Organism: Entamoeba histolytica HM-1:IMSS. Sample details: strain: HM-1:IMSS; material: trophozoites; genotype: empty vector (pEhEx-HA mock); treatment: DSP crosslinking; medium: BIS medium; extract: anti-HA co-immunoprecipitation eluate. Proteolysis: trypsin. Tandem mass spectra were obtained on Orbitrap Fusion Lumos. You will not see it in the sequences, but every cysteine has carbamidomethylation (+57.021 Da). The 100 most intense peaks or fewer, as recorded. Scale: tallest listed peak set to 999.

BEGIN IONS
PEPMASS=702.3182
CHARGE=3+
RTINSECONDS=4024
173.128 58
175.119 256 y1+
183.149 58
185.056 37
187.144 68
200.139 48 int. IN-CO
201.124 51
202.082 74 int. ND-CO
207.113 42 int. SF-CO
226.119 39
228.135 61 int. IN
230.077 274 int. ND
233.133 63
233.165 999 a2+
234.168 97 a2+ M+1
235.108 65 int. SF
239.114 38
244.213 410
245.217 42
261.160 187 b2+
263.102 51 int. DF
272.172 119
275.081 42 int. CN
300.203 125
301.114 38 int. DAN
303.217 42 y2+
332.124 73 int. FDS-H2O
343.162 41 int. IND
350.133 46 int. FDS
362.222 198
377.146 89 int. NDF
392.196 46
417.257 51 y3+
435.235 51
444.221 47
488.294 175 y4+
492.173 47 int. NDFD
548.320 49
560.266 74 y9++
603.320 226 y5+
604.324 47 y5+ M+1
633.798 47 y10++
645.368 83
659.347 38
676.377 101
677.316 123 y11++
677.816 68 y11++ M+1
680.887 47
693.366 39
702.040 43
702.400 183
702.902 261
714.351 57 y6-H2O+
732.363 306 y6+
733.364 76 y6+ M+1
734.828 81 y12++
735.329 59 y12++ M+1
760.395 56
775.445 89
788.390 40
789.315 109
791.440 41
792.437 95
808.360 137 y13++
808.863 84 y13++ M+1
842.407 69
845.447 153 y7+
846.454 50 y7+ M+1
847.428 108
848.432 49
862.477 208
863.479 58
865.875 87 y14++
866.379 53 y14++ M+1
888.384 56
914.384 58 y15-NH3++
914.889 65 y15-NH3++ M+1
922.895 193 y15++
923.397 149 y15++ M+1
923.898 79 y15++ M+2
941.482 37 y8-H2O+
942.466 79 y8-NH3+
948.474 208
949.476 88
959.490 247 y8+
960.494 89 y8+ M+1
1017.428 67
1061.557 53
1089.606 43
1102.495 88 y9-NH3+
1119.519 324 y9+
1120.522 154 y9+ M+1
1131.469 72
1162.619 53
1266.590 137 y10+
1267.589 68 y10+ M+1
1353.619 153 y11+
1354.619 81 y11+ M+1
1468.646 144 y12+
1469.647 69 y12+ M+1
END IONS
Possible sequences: {"FINDFDSFCNLEDANKR": "secure, 99%"}
PTMs: only the fixed ones; Formula: C91H133N25O31S; Bond coverage: 15 of 16; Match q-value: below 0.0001; Neutral mass: 2103.933 Da
Likely interfering peptide: THSNFSDVENLSVQLYPR (3+), giving b2+ 239.114, y2+ 272.172, y3+ 435.235, y4+ 548.320, y5+ 676.377, y6+ 775.445, b7+ 789.315, y7+ 862.477, b8+ 888.384, b9+ 1017.428, y9+ 1089.606, b10+ 1131.469